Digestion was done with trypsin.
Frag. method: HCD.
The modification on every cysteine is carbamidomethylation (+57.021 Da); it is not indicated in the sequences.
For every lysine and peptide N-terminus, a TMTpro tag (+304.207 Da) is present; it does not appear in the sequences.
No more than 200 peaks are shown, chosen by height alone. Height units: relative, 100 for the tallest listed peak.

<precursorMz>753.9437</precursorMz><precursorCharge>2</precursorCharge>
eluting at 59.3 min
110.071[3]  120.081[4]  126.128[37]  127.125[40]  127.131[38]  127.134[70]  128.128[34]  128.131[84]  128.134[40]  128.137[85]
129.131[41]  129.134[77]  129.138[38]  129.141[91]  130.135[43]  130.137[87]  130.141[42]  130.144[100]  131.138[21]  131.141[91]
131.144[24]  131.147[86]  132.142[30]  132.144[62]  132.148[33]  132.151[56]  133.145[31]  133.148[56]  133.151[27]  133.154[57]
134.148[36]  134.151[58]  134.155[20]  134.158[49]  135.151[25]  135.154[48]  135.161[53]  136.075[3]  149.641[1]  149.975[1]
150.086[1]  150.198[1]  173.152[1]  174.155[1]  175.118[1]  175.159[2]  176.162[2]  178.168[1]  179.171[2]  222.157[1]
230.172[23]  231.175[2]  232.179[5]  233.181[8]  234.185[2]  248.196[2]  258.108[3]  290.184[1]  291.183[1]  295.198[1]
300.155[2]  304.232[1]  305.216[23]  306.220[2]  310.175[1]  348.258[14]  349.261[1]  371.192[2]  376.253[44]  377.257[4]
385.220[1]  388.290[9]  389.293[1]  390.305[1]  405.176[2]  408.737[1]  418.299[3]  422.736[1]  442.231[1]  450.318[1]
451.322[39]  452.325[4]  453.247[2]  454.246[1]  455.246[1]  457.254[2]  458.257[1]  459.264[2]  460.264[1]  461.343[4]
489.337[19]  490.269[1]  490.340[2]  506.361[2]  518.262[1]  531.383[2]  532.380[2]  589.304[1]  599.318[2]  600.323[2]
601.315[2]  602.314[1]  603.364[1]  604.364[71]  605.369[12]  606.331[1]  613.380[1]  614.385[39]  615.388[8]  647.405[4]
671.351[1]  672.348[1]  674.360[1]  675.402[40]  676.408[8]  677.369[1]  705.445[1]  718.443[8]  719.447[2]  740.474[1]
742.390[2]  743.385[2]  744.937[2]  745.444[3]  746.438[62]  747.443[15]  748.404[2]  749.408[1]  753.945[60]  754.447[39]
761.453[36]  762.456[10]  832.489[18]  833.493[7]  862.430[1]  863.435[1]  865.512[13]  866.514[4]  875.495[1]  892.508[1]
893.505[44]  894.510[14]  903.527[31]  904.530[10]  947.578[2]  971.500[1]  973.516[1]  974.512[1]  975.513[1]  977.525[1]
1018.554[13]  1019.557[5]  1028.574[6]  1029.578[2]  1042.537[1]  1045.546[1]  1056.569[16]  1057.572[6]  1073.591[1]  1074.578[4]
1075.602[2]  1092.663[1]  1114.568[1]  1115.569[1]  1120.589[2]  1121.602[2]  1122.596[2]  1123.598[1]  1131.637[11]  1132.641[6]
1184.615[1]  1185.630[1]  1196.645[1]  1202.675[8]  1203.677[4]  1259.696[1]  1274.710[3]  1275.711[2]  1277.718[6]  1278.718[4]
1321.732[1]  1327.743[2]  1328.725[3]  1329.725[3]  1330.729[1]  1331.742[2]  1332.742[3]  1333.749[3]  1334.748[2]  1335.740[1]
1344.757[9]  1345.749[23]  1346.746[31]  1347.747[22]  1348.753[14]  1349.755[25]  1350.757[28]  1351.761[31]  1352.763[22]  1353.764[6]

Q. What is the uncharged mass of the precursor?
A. Computed: 1505.873 Da. Method: (m/z − 1.00728) × 2.

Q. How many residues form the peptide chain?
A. Peptide length = 8 residues.

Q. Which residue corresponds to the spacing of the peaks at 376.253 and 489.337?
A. Observed 113.084, residue mass 113.084, matched to leucine or isoleucine (L/I).

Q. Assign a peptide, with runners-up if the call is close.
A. ALDAAFYK - 0.99

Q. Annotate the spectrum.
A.
y1 451.322
y2 614.385
y3 761.453
y4 832.489
y5 903.527
y6 1018.554
y7 1131.637
b1 376.253
b2 489.337
b3 604.364
b4 675.402
b5 746.438
b6 893.505
b7 1056.569
b6-H2O 875.495
a1 348.258
a2 461.343
a4 647.405
a5 718.443
a6 865.512
a7 1028.574
precursor-H2O(2+) 744.937
precursor(2+) 753.945
internal DAA 258.108
internal LDA 300.155
internal LDAA 371.192
internal DAAF 405.176
imm. F 120.081
imm. Y 136.075
cleaved tag 305.216
tag reporter 126.128
tag reporter 127.125
tag reporter 127.131
tag reporter 127.134
tag reporter 128.128
tag reporter 128.131
tag reporter 128.134
tag reporter 128.137
tag reporter 129.131
tag reporter 129.134
tag reporter 129.138
tag reporter 129.141
tag reporter 130.135
tag reporter 130.137
tag reporter 130.141
tag reporter 130.144
tag reporter 131.138
tag reporter 131.141
tag reporter 131.144
tag reporter 131.147
tag reporter 132.142
tag reporter 132.144
tag reporter 132.148
tag reporter 132.151
tag reporter 133.145
tag reporter 133.148
tag reporter 133.151
tag reporter 133.154
tag reporter 134.148
tag reporter 134.151
tag reporter 134.155
tag reporter 134.158
tag reporter 135.151
tag reporter 135.154
tag reporter 135.161
cleaved tag M+1 306.220
a1 M+1 349.261
b1 M+1 377.257
y1 M+1 452.325
b2 M+1 490.340
b3 M+1 605.369
y2 M+1 615.388
b4 M+1 676.408
a5 M+1 719.447
precursor-H2O(2+) M+1 745.444
b5 M+1 747.443
precursor(2+) M+1 754.447
y3 M+1 762.456
y4 M+1 833.493
a6 M+1 866.514
b6 M+1 894.510
y5 M+1 904.530
y6 M+1 1019.557
a7 M+1 1029.578
b7 M+1 1057.572
y7 M+1 1132.641

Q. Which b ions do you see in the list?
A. b1, b2, b3, b4, b5, b6 and b7.